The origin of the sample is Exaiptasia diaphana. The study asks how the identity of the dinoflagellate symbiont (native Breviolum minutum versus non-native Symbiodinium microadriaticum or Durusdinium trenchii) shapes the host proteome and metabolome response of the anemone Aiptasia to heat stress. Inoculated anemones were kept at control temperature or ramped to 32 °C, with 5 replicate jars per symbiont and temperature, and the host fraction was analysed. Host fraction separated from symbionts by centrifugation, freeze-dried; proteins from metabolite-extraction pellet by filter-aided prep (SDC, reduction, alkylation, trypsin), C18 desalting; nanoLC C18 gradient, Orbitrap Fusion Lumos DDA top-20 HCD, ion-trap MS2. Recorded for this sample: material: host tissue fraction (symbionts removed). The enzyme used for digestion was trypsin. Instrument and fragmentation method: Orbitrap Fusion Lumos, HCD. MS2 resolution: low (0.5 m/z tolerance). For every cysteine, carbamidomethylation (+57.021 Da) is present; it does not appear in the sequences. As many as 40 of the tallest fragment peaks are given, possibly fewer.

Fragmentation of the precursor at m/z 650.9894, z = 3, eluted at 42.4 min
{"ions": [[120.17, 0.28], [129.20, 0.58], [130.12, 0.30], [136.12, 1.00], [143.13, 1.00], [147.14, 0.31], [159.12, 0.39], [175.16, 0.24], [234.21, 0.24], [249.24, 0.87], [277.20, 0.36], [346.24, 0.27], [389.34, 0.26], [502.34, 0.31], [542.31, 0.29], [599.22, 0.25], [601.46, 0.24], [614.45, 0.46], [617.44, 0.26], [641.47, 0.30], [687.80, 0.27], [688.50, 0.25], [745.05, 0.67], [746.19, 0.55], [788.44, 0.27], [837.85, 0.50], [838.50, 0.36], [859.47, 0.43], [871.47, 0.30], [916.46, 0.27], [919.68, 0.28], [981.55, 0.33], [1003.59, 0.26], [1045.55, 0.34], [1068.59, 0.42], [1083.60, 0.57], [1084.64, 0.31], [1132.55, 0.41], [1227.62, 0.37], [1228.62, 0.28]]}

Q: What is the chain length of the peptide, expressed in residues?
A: 17 residues in total.

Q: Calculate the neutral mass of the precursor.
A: By the relation M = (m/z − 1.00728) × 3, M is 1949.946 Da.

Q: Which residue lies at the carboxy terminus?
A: The residue is lysine (K).

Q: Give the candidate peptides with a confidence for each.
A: IYSVNFGSPDNRPDLEK
Conf.: very high, 99%

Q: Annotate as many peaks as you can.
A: immonium F (120.17) | y1-H2O+ (129.20) | immonium Y (136.12) | y1+ (147.14) | a2+ (249.24) | b2+ (277.20) | b3-H2O+ (346.24) | y3+ (389.34) | y9++ (542.31) | y5+ (601.46) | y11++ (614.45) | y12++ (687.80) | y13++ (745.05) | y15++ (837.85) | y7+ (871.47) | y16++ (919.68) | y9+ (1083.60) | y9+ 13C (1084.64) | y11+ (1227.62) | y11+ 13C (1228.62)